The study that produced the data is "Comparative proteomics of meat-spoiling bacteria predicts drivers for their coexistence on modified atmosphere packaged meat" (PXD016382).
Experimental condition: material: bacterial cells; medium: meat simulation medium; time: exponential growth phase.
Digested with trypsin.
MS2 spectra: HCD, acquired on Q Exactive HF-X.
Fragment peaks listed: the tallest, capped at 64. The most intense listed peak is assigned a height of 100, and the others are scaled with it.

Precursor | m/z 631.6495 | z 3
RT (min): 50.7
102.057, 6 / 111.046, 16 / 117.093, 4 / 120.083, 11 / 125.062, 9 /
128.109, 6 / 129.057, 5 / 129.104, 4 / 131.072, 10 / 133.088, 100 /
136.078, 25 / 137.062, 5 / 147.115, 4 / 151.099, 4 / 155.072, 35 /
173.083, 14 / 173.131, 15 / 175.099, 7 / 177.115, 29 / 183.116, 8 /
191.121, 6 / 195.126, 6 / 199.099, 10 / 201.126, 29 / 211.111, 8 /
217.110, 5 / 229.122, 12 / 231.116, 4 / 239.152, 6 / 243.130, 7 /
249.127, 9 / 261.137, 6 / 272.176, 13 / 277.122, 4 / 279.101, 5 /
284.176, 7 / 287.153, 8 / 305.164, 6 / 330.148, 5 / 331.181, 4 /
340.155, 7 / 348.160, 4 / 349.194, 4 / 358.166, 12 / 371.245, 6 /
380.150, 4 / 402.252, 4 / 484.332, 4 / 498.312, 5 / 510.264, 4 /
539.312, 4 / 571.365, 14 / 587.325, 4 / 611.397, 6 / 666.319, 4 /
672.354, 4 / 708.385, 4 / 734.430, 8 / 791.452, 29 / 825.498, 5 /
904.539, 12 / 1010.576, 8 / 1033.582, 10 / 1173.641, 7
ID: no confident match
Neutral mass: 1891.927 Da